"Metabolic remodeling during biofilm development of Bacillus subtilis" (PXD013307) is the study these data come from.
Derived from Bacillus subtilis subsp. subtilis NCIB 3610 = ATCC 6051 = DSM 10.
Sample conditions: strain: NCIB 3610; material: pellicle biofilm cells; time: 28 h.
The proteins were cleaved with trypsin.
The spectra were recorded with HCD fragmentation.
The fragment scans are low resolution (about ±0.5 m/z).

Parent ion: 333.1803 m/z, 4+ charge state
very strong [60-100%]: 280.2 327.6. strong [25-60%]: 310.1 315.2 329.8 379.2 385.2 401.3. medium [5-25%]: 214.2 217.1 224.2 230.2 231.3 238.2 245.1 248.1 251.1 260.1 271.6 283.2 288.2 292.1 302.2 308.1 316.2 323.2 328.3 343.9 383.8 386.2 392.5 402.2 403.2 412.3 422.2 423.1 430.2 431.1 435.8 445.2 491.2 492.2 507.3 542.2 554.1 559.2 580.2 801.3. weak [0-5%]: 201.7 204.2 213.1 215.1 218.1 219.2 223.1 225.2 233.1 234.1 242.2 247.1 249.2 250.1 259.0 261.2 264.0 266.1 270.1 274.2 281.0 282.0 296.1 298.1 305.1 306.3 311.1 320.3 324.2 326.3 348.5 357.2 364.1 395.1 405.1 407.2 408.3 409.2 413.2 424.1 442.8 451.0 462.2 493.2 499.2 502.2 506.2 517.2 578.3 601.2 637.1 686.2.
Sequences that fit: {"KGPFVDGHLMTK": "very high"}
PTMs: none
Error: +0.8 ppm
Bond coverage: 8 of 11
Protein match: Small ribosomal subunit protein uS19 (rpsS, P21476)
Taxon: Bacillus subtilis
Measured neutral mass: 1328.692 Da
Labelled peaks:
mz,ion
248.1,y(2)
379.2,y(3)
492.2,y(4)
315.2,y(5)(2+)
343.9,y(6)(2+)
801.3,y(7)
283.2,b(3)
430.2,b(4)
280.2,b(8)(3+)
542.2,b(10)(2+)
401.3,y(7)(2+) or y(11)(3+)
431.1,b(4)+i
493.2,y(4)+i